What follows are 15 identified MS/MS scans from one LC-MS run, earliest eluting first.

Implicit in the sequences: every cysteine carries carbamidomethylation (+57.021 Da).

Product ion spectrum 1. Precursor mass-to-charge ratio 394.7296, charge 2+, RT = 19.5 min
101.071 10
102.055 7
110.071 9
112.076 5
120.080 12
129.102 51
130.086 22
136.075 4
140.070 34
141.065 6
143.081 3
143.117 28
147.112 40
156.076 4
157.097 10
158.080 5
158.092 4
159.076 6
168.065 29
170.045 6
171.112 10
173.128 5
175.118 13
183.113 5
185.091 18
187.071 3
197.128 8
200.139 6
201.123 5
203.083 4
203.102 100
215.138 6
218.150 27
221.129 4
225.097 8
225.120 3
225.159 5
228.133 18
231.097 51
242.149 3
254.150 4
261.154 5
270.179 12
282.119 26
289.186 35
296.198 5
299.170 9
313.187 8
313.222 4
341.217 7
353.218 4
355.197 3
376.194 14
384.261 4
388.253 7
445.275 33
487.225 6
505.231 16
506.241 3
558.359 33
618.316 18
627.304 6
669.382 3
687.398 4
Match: TELGVAAK - secure, 99%
Mods: none
Error: +0.9 ppm
Order not shown by the fragments: none
Peak labels: 102.06 = imm(E); 129.10 = y1-H2O; 130.09 = y1-NH3; 143.08 = int(AA); 143.12 = int(LG-CO); 147.11 = y1; 157.10 = int(GV); 171.11 = int(LG); 200.14 = y2-H2O; 201.12 = y2-NH3; 203.10 = a2; 218.15 = y2; 228.13 = int(GVA); 231.10 = b2; 242.15 = int(VAA); 270.18 = int(LGV); 289.19 = y3; 299.17 = int(GVAA); 341.22 = int(LGVA); 388.25 = y4; 445.28 = y5; 558.36 = y6; 687.40 = y7

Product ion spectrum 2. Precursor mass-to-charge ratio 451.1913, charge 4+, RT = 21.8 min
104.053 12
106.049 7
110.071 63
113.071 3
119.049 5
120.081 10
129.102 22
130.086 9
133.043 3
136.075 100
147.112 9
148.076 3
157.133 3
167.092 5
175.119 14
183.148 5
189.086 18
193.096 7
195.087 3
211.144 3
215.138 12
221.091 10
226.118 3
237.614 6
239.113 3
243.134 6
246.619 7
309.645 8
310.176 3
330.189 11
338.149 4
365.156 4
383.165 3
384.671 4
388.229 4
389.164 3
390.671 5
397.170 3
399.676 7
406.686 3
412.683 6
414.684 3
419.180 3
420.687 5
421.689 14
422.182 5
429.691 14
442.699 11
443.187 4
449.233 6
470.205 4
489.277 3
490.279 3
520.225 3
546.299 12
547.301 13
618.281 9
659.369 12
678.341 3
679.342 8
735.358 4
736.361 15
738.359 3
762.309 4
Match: HTGSHYYGHYECYK - secure, 99%
Mods: only the fixed ones
Error: +2.6 ppm
Order not shown by the fragments: H1-T2, G3-S4, Y6-H9, Y10-E11
Peak labels: 110.07 = imm(H); 129.10 = y1-H2O; 130.09 = y1-NH3; 133.04 = imm(C(cam)); 136.08 = imm(Y); 147.11 = y1; 239.11 = b2; 310.18 = y2; 365.16 = b4-H2O; 383.17 = b4; 443.19 = b8-H2O++; 470.21 = y3; 520.23 = b5; 762.31 = y5

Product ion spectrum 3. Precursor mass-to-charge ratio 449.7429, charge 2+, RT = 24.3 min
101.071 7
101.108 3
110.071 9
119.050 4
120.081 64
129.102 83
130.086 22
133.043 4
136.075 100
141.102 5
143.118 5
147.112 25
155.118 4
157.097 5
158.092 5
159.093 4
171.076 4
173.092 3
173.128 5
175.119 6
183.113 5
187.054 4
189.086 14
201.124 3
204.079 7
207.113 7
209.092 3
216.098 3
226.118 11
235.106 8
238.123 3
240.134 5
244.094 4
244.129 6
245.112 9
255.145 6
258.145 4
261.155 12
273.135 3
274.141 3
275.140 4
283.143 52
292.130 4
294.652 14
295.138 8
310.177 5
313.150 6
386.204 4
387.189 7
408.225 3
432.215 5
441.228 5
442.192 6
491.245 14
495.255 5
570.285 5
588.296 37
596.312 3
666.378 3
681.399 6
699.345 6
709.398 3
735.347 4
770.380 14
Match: KAGFSFNK - secure, 99%
Mods: none
Error: +0.4 ppm
Order not shown by the fragments: G3-F4
Peak labels: 101.11 = a1; 120.08 = imm(F); 129.10 = y1-H2O; 130.09 = y1-NH3; 147.11 = y1; 183.11 = b2-NH3; 240.13 = b3-NH3; 244.13 = y2-NH3; 261.16 = y2; 292.13 = int(GFS); 313.15 = y5-NH3++; 408.23 = y3; 441.23 = parent-NH3++; 495.26 = y4; 699.35 = y6; 735.35 = b7-NH3; 770.38 = y7

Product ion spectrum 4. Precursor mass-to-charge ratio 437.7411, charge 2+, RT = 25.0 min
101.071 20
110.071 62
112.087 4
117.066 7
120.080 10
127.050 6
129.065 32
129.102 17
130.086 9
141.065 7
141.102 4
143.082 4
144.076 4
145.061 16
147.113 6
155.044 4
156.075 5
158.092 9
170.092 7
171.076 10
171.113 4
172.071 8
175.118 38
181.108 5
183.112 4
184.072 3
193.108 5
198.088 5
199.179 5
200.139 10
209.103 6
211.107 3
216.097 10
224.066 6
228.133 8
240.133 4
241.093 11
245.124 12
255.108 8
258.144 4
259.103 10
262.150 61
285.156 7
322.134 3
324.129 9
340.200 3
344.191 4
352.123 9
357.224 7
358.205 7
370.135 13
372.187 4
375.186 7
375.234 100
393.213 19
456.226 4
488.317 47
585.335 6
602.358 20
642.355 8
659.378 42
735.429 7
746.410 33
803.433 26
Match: AGSGNILSR - secure, 99%
Mods: none
Error: +0.9 ppm
Order not shown by the fragments: none
Peak labels: 101.07 = a2; 112.09 = imm(R-NH3); 117.07 = int(GS-CO); 127.05 = int(GS-H2O); 129.07 = b2; 144.08 = int(GN-CO); 145.06 = int(GS); 158.09 = y1-NH3; 172.07 = int(GN); 175.12 = y1; 198.09 = b3-H2O; 200.14 = int(NI-CO); 216.10 = b3; 228.13 = int(NI); 241.09 = int(SGN-H2O); 245.12 = y2-NH3; 255.11 = b4-H2O; 259.10 = int(SGN); 262.15 = y2; 285.16 = int(GNI); 357.22 = y3-H2O; 358.21 = y3-NH3; 370.14 = b5-NH3; 372.19 = int(SGNI); 375.23 = y3; 393.21 = y8-H2O++; 488.32 = y4; 585.34 = y5-NH3; 602.36 = y5; 642.36 = y6-NH3; 659.38 = y6; 746.41 = y7; 803.43 = y8

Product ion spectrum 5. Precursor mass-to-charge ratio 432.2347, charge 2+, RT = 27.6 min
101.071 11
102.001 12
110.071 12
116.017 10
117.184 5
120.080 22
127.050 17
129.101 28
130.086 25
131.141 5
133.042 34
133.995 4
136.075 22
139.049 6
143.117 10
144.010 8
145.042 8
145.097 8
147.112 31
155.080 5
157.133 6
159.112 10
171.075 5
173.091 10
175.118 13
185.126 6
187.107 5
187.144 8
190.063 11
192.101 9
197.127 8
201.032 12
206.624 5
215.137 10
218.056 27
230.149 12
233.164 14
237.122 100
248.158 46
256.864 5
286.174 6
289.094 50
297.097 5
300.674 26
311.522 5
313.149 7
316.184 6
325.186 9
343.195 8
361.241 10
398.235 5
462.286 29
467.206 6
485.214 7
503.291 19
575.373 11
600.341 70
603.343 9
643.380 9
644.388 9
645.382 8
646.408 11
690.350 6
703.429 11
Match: CGAITITK - secure, 99%
Mods: only the fixed ones
Error: -3.9 ppm
Order not shown by the fragments: none
Peak labels: 129.10 = y1-H2O; 130.09 = y1-NH3; 133.04 = a1; 147.11 = y1; 190.06 = a2; 218.06 = b2; 230.15 = y2-H2O; 248.16 = y2; 286.17 = int(AIT); 289.09 = b3; 316.18 = int(TIT); 343.20 = int(GAIT); 361.24 = y3; 462.29 = y4; 485.21 = b5-H2O; 575.37 = y5; 646.41 = y6; 703.43 = y7

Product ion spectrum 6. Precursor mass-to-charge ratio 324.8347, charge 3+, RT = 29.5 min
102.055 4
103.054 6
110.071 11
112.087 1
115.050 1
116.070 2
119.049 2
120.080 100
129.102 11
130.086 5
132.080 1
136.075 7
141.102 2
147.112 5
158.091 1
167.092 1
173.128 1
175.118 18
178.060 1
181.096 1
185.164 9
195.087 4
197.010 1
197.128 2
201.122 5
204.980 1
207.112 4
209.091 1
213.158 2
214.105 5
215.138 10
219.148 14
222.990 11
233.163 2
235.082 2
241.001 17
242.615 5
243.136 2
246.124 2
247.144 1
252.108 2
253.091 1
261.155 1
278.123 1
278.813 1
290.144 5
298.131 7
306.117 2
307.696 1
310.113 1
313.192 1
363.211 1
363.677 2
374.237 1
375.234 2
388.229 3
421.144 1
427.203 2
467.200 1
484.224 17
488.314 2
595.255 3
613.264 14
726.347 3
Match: FVLEGHDR - secure, 99%
Mods: none
Error: -0.2 ppm
Order not shown by the fragments: F1-V2
Peak labels: 102.06 = imm(E); 110.07 = imm(H); 112.09 = imm(R-NH3); 120.08 = imm(F); 158.09 = y1-NH3; 167.09 = int(GH-CO); 175.12 = y1; 185.16 = int(VL-CO); 195.09 = int(GH); 213.16 = int(VL); 214.11 = y3++; 219.15 = a2; 242.62 = y4++; 247.14 = b2; 253.09 = int(HD); 290.14 = y2; 298.13 = y5-H2O++; 310.11 = int(GHD); 363.68 = y6++; 427.20 = y3; 467.20 = y4-NH3; 484.22 = y4; 595.26 = y5-H2O; 613.26 = y5; 726.35 = y6

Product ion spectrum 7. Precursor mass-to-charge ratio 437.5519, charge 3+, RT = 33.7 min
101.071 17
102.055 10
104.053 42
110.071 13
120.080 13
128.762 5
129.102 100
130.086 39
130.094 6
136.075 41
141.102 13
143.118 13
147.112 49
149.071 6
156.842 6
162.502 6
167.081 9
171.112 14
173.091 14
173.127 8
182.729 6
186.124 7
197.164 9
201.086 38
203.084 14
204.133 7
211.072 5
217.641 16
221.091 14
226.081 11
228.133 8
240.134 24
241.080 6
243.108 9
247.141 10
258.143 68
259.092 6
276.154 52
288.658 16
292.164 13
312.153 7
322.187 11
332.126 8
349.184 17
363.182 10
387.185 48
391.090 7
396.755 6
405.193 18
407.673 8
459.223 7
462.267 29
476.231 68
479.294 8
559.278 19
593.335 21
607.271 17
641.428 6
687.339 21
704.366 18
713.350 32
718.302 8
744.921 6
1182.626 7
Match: KYGLNQMAEEK - secure, 99%
Mods: none
Error: +0.2 ppm
Order not shown by the fragments: K1-Y2
Peak labels: 101.07 = imm(Q); 102.06 = imm(E); 104.05 = imm(M); 129.10 = y1-H2O; 130.09 = y1-NH3; 136.08 = imm(Y); 143.12 = int(GL-CO); 147.11 = y1; 171.11 = int(GL); 173.09 = int(AE-CO); 201.09 = int(AE); 203.08 = int(MA); 221.09 = int(YG); 228.13 = int(LN); 241.08 = int(EE-H2O); 243.11 = int(NQ); 258.14 = y2-H2O; 259.09 = int(EE); 276.15 = y2; 288.66 = b5++; 292.16 = b2; 332.13 = int(MAE); 349.18 = b3; 387.19 = y3-H2O; 405.19 = y3; 462.27 = b4; 476.23 = y4; 559.28 = b5-NH3; 607.27 = y5; 687.34 = b6-NH3; 704.37 = b6; 718.30 = y6-NH3

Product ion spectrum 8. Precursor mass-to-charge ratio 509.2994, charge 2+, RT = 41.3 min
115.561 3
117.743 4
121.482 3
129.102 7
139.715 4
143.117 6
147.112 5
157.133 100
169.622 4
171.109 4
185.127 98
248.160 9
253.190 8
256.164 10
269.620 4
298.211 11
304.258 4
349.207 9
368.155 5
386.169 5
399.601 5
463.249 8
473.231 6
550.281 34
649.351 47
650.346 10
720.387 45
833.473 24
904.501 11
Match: LALAVSNTTK - secure, 99%
Mods: none
Error: -2.3 ppm
Order not shown by the fragments: none
Peak labels: 129.10 = y1-H2O; 147.11 = y1; 157.13 = a2; 185.13 = b2; 248.16 = y2; 256.16 = int(ALA); 298.21 = b3; 349.21 = y3; 463.25 = y4; 550.28 = y5; 649.35 = y6; 720.39 = y7; 833.47 = y8; 904.50 = y9

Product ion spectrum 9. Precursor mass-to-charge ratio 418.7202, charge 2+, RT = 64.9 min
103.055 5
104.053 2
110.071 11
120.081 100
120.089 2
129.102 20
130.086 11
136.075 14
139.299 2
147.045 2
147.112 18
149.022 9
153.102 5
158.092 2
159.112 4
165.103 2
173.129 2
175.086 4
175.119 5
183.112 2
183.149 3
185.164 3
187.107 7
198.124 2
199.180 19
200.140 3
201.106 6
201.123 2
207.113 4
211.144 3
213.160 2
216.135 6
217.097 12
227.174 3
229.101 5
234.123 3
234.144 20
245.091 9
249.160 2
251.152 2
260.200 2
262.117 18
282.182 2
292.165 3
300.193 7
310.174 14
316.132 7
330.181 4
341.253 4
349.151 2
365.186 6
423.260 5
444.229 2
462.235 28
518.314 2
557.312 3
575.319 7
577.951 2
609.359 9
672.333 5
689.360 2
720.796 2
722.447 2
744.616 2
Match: FNLPMSK - secure, 99%
Mods: none
Error: -0.4 ppm
Order not shown by the fragments: none
Peak labels: 104.05 = imm(M); 120.08 = imm(F); 129.10 = y1-H2O; 130.09 = y1-NH3; 147.11 = y1; 183.15 = int(LP-CO); 201.11 = int(PM-CO); 211.14 = int(LP); 216.14 = y2-H2O; 229.10 = int(PM); 234.12 = a2; 234.14 = y2; 245.09 = b2-NH3; 262.12 = b2; 316.13 = int(PMS); 365.19 = y3; 444.23 = y4-H2O; 462.24 = y4; 557.31 = y5-H2O; 575.32 = y5; 672.33 = y6-NH3; 689.36 = y6

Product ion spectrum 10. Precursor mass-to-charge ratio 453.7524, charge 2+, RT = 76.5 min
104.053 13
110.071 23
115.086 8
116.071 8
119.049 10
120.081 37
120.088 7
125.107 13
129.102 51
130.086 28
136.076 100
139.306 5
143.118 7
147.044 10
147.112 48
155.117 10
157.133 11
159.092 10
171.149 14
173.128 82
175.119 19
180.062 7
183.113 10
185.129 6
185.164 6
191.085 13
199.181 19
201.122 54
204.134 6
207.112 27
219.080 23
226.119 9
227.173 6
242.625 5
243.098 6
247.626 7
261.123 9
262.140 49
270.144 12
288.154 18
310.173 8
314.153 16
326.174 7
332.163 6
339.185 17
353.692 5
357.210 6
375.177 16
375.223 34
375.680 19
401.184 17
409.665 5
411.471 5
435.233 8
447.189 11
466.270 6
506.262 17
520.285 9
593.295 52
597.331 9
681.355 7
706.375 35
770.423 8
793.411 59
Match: LSISMLDK - secure, 99%
Mods: none
Error: +1.1 ppm
Order not shown by the fragments: none
Peak labels: 104.05 = imm(M); 129.10 = y1-H2O; 130.09 = y1-NH3; 147.11 = y1; 173.13 = a2; 183.11 = b2-H2O; 191.09 = int(SM-CO); 201.12 = b2; 219.08 = int(SM); 262.14 = y2; 270.14 = int(SIS-H2O); 288.15 = int(SIS); 314.15 = int(ISM-H2O); 332.16 = int(ISM); 353.69 = y6++; 357.21 = y3-H2O; 375.22 = y3; 447.19 = int(SMLD); 506.26 = y4; 593.30 = y5; 706.38 = y6; 793.41 = y7

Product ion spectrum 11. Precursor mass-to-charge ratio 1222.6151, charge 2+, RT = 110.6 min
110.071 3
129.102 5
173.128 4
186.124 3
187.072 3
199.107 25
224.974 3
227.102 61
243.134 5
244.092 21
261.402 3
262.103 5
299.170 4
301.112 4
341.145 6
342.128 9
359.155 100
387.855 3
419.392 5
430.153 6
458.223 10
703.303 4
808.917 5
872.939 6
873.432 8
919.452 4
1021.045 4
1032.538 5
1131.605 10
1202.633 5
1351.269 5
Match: VDGKPAHDVIVAINEGEIEVPEN - probable, 90%
Mods: none
Error: -3.0 ppm
Order not shown by the fragments: V1-V9, I13-E17, I18-E19, E22-N23
Peak labels: 110.07 = imm(H); 186.12 = int(GK); 199.11 = int(PE-CO); 227.10 = int(PE); 243.13 = int(EI); 244.09 = y2-H2O; 262.10 = y2; 299.17 = int(AIN); 301.11 = int(NEG); 341.15 = y3-H2O; 342.13 = y3-NH3; 359.16 = y3; 430.15 = int(NEGE); 458.22 = y4; 872.94 = b17++; 919.45 = b9; 1032.54 = b10; 1131.61 = b11; 1202.63 = b12

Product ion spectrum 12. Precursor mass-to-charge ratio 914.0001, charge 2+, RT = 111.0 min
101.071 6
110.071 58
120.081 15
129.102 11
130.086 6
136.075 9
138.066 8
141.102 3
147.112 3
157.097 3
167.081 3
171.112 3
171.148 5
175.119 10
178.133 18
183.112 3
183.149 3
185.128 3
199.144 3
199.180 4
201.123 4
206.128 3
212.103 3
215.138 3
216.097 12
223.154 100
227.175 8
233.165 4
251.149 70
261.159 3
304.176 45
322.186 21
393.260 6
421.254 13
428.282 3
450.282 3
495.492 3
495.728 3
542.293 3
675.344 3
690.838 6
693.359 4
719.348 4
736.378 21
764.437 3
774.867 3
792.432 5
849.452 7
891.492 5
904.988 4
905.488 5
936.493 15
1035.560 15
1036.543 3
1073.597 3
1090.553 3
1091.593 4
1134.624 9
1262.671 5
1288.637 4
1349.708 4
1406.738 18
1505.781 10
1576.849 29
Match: HIAVGSQVVSIPSFMVR - secure, 99%
Mods: none
Error: -0.9 ppm
Order not shown by the fragments: H1-I2, P12-V16
Peak labels: 101.07 = imm(Q); 110.07 = imm(H); 120.08 = imm(F); 129.10 = int(VG-CO); 157.10 = int(VG); 171.11 = int(AV); 171.15 = int(VV-CO); 175.12 = y1; 183.11 = int(SI-H2O); 185.13 = int(IA); 199.14 = int(VV); 201.12 = int(SI); 216.10 = int(SQ); 223.15 = a2; 251.15 = b2; 304.18 = b3-H2O; 322.19 = b3; 393.26 = a4; 421.25 = b4; 675.34 = b7-H2O; 693.36 = b7; 719.35 = y6-NH3; 736.38 = y6; 764.44 = a8; 792.43 = b8; 849.45 = y7; 891.49 = b9; 904.99 = parent-H2O++; 905.49 = parent-NH3++; 936.49 = y8; 1035.56 = y9; 1073.60 = b11-H2O; 1134.62 = y10; 1262.67 = y11; 1349.71 = y12; 1406.74 = y13; 1576.85 = y15

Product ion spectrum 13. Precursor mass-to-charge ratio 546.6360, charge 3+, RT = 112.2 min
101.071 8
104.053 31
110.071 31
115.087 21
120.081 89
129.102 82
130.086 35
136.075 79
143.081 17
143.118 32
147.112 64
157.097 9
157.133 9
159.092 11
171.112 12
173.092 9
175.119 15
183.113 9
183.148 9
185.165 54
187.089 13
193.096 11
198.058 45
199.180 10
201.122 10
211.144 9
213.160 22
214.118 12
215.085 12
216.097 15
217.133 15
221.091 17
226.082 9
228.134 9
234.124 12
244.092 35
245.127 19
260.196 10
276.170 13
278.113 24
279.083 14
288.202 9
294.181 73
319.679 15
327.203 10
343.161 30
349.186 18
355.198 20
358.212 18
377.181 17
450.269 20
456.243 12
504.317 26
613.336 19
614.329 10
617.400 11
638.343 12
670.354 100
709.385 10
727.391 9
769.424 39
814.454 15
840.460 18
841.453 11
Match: IVNEVTAAAVGYGVFK - secure, 99%
Mods: none
Error: +2.3 ppm
Order not shown by the fragments: I1-V2, V5-A7, G13-V14
Peak labels: 115.09 = int(AA-CO); 120.08 = imm(F); 129.10 = y1-H2O; 130.09 = y1-NH3; 136.08 = imm(Y); 143.08 = int(AA); 143.12 = int(AV-CO); 147.11 = y1; 157.10 = int(VG); 171.11 = int(AV); 173.09 = int(TA); 183.11 = int(VT-H2O); 185.17 = a2; 193.10 = int(GY-CO); 201.12 = int(VT); 213.16 = b2; 214.12 = int(VN); 216.10 = int(NE-CO); 221.09 = int(GY); 226.08 = int(NE-H2O); 228.13 = int(AVG); 244.09 = int(NE); 276.17 = y2-H2O; 278.11 = int(GYG); 294.18 = y2; 327.20 = b3; 343.16 = int(VNE); 377.18 = int(VGYG); 450.27 = y4; 456.24 = b4; 613.34 = y5; 638.34 = b6-H2O; 670.35 = y6; 709.39 = b7-H2O; 727.39 = b7; 769.42 = y7; 840.46 = y8

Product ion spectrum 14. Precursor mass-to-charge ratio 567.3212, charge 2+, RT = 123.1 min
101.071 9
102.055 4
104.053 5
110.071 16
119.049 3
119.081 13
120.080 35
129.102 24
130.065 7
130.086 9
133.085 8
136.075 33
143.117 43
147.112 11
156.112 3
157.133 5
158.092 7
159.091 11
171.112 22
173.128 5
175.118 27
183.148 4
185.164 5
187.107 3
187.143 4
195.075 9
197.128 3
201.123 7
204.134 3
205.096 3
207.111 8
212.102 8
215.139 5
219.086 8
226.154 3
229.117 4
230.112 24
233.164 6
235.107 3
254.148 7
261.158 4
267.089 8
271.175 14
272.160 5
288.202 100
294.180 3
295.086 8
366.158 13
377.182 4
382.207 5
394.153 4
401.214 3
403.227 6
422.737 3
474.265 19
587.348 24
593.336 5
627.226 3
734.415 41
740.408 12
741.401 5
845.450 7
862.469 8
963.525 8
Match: GLTQFIADLR - secure, 99%
Mods: none
Error: +3.3 ppm
Order not shown by the fragments: G1-L2
Peak labels: 101.07 = imm(Q); 120.08 = imm(F); 143.12 = a2; 158.09 = y1-NH3; 171.11 = b2; 175.12 = y1; 187.14 = int(LT-CO); 197.13 = int(LT-H2O); 201.12 = int(DL-CO); 212.10 = int(TQ-H2O); 215.14 = int(LT); 229.12 = int(DL); 230.11 = int(TQ); 233.16 = int(FI-CO); 254.15 = b3-H2O; 261.16 = int(FI); 271.18 = y2-NH3; 272.16 = b3; 288.20 = y2; 294.18 = y5++; 377.18 = int(TQF); 382.21 = b4-H2O; 403.23 = y3; 422.74 = y7-H2O++; 474.27 = y4; 587.35 = y5; 734.42 = y6; 845.45 = y7-NH3; 862.47 = y7; 963.53 = y8

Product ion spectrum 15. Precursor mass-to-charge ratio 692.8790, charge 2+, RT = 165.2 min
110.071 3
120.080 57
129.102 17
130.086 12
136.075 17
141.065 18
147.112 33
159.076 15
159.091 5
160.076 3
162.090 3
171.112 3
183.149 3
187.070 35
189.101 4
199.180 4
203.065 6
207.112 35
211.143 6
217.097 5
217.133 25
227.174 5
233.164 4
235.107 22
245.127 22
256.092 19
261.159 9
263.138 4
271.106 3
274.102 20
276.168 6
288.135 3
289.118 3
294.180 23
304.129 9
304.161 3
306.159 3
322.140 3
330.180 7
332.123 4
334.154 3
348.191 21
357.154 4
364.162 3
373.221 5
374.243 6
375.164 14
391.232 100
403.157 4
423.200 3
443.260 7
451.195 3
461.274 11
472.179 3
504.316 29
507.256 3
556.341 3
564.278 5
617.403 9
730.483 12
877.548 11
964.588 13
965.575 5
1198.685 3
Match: ADSFSFLLLPFK - secure, 99%
Mods: none
Error: -0.3 ppm
Order not shown by the fragments: A1-D2
Peak labels: 120.08 = imm(F); 129.10 = y1-H2O; 130.09 = y1-NH3; 147.11 = y1; 159.08 = a2; 183.15 = int(LP-CO); 187.07 = b2; 199.18 = int(LL-CO); 203.07 = int(DS); 207.11 = int(SF-CO); 211.14 = int(LP); 217.10 = int(SF-H2O); 217.13 = int(PF-CO); 227.17 = int(LL); 233.16 = int(FL-CO); 235.11 = int(SF); 245.13 = int(PF); 256.09 = b3-H2O; 261.16 = int(FL); 274.10 = b3; 276.17 = y2-H2O; 294.18 = y2; 304.13 = int(SFS-H2O); 322.14 = int(SFS); 330.18 = int(SFL-H2O); 348.19 = int(SFL); 373.22 = y3-H2O; 374.24 = int(FLL); 391.23 = y3; 403.16 = b4-H2O; 461.27 = int(SFLL); 504.32 = y4; 617.40 = y5; 730.48 = y6; 877.55 = y7; 964.59 = y8; 1198.69 = y10

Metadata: The material is from Saccharomycopsis capsularis. The study asks whether the tRNA-Leu(CAG) gene retained in Saccharomycopsis yeasts takes part in translation of CUG codons, which are normally read as serine. This dataset holds proteomics of S. capsularis strain CBS5638 grown vegetatively, with peptide fractions and a whole cell lysate analysed to check whether CUG sites are translated as Ser or Leu. Cells scraped from YPD agar; Preomics iST lysis, LysC/trypsin digestion, with or without iST column fractionation; C18 nanoLC (60 or 180 min gradient) on Q Exactive, data-dependent top-12 HCD. Recorded for this sample: strain: CBS5638; material: cells; time: 3 days (vegetative growth); medium: YPD agar. Proteins were digested with trypsin. Spectra were acquired by HCD fragmentation; the instrument was Q Exactive.